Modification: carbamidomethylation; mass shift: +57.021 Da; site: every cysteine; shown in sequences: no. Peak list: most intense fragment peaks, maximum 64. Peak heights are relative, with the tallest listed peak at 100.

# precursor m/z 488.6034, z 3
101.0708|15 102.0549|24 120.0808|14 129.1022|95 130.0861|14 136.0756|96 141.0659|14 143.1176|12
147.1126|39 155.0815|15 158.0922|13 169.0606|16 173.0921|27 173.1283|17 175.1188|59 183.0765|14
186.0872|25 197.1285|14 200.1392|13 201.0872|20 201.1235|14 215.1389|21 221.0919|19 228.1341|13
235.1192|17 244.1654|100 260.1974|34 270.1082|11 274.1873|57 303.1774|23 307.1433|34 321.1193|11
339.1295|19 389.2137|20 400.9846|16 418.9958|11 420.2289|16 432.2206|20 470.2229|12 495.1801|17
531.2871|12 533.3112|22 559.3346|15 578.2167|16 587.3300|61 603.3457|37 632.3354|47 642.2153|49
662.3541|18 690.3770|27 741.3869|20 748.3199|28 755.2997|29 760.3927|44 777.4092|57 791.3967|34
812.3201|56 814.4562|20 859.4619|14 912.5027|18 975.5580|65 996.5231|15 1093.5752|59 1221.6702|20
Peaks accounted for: 175.12 [y1 +R], 303.18 [y2 +Q], 432.22 [y3 +E], 531.29 [y4 +V], 632.34 [y5 +T], 760.39 [y6 +Q], 859.46 [y7 +V], 996.52 [y8 +H], 1093.58 [y9 +P], 1221.67 [y10 +K], 158.09 [y1-NH3], 587.33 [b5-H2O], 814.46 [b7-H2O], 102.05 [a1], 215.14 [a2], 101.07 [immonium Q]
Rank 1: ELKPHVQTVEQR
Chance of being right: 0.99
Intensity explained: 26% | Cleavages seen: 10 of 11 | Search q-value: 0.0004 | Measured neutral mass: 1462.788 Da

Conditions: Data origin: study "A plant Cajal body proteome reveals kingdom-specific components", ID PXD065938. Origin (species): Nicotiana benthamiana. Recorded for this sample: material: leaf nuclear fractions and isolated Cajal bodies; extract: fluorescence-activated sorted nuclei and particles, crosslink reversed; method: label-free, Orbitrap Exploris 480, top20 HCD; pooled peak list. Protease used: trypsin. These are deconvoluted peaks, so an ion of higher charge, the precursor included, can appear at its 1+ m/z.